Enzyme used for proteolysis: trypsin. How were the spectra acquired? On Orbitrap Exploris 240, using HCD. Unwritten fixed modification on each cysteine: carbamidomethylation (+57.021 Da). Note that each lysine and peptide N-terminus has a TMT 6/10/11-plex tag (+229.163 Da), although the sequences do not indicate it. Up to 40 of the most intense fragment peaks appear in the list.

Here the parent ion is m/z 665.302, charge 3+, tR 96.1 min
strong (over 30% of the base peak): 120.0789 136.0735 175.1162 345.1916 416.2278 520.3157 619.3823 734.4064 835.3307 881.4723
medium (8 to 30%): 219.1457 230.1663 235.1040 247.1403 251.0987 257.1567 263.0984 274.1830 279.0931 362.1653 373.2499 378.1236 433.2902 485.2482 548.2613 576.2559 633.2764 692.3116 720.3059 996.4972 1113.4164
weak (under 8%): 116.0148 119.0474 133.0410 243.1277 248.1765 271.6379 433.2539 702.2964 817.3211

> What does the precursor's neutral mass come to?
Neutral mass = 3 × (m/z − 1.00728) = 1992.884 Da.

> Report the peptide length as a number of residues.
15 residues long.

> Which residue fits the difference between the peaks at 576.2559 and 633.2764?
The interval measures 57.0205 and matches glycine (G), residue mass 57.0215.

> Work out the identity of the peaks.
y1 +R: 175.1162
y2 +V: 274.1830
y3 +V: 373.2499
y4 +F: 520.3157
y5 +V: 619.3823
y6 +D: 734.4064
y7 +F: 881.4723
y8 +D: 996.4972
b1 +N[Deamidated]: 345.1916
b2 +A: 416.2278
b3 +C: 576.2559
b4 +G: 633.2764
b5 +S: 720.3059
b6 +D: 835.3307
b8 +YD: 1113.4164
y2-NH3: 257.1567
b5-H2O: 702.2964
b6-H2O: 817.3211
a3: 548.2613
a5: 692.3116
int VF-CO: 219.1457
int DF-CO: 235.1040
int VF: 247.1403
int DY-CO: 251.0987
int DF: 263.0984
int DY: 279.0931
int FDV: 362.1653
int DFD: 378.1236
immonium F: 120.0789
immonium C(cam): 133.0410
immonium Y: 136.0735
cleaved tag: 230.1663

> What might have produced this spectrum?
N[Deamidated]ACGSDYDFDVFVVR (99%)

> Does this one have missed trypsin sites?
There are none.

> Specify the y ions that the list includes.
y1, y2, y3, y4, y5, y6, y7 and y8.